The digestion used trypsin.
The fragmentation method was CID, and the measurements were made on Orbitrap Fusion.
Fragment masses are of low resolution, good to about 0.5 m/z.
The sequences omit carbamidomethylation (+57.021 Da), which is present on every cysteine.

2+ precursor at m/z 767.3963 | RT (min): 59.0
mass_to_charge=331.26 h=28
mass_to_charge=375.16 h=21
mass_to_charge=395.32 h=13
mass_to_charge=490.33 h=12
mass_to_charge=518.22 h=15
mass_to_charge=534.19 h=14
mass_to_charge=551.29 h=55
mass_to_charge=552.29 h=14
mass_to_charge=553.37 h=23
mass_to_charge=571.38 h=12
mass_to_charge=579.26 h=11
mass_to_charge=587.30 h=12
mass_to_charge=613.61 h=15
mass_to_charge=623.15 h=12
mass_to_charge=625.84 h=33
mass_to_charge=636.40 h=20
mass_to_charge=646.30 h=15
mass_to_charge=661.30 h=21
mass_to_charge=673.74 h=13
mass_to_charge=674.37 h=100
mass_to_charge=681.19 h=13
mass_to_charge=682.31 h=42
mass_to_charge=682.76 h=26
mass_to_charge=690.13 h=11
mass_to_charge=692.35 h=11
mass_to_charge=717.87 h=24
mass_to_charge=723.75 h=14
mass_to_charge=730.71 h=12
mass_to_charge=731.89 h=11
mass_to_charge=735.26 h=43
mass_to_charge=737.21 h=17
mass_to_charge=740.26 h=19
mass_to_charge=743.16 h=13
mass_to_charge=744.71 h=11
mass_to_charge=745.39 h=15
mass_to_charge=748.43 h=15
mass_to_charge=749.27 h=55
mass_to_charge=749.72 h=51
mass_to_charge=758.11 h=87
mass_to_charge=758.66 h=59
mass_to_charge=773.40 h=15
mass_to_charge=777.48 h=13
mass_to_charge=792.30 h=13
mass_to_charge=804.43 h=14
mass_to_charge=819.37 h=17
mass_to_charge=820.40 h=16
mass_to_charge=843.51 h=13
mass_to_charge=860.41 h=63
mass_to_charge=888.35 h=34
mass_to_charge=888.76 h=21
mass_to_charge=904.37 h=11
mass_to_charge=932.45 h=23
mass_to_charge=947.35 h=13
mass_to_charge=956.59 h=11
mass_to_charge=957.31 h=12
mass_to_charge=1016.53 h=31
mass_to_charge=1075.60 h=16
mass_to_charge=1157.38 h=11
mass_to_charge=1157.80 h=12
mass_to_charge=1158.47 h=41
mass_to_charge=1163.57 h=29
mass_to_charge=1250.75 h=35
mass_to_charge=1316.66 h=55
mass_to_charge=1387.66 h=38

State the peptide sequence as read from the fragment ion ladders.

The precursor at m/z 767.3963 with charge 2+ has a neutral mass of 1532.778 Da.

Starting from water plus a proton (19.018), the y series reads from the C-terminus:
y(n) 331.26: +312.24 = perhaps R + R
y(n) 587.30: +256.04 = perhaps K/Q + K/Q
y(n) 674.37: +87.07 = S
y(n) 773.40: +99.03 = V
y(n) 888.35: +114.95 = D
y(n) 1016.53: +128.18 = K/Q
y(n) 1163.57: +147.04 = perhaps F, or M(+15.99)
y(n) 1250.75: +87.18 = S
The whole peptide (MH+) lies 283.04 above the last y ion, matching a gap that may be P + W (this step gives no order)

Start at 1.007 (a proton) and follow the b series from the N-terminus:
b(n) 518.22: +517.21 = a gap, not read here
b(n) 646.30: +128.08 = K/Q
b(n) 860.41: +214.11 = a gap that may be D + V, or L/I + T (this step gives no order)
b(n) 947.35: +86.94 = S
b(n) 1075.60: +128.25 = K/Q
b(n) 1316.66: +241.06 = a gap that may be K/Q + L/I (this step gives no order)
b(n) 1387.66: +71.00 = A
Going from the last b ion to the whole peptide (MH+ minus water): 128.11 = K/Q

b 1075.60 plus y 331.26 differs from the neutral mass plus two protons by 127.93 = K/Q
b 1316.66 plus y 331.26 differs from the neutral mass plus two protons by 113.13 = L/I

These steps get as far as <gap 283.04>S<gap 147.04>(K/Q)DVS(K/Q)(K/Q)LA(K/Q), leaving the gaps open. Read L as L or I.

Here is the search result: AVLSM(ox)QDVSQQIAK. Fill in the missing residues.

AVL weighs 283.190, for the gap of 283.04.
M(ox) weighs 147.035, for the gap of 147.04.
Its calculated mass is 1532.787 Da, and the precursor gives 1532.778.

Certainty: firm, 99%
Fragment assignments: y3 (331.26), y5 (587.30), y6 (674.37), y7 (773.40), y8 (888.35), y9 (1016.53), y10 (1163.57), y11 (1250.75), y11 2+ (625.84), y12 2+ (682.31), b5 (518.22), b6 (646.30), b8 (860.41), b9 (947.35), b10 (1075.60), b12 (1316.66), b13 (1387.66), a5 (490.33), prec-H2O 2+ (758.11)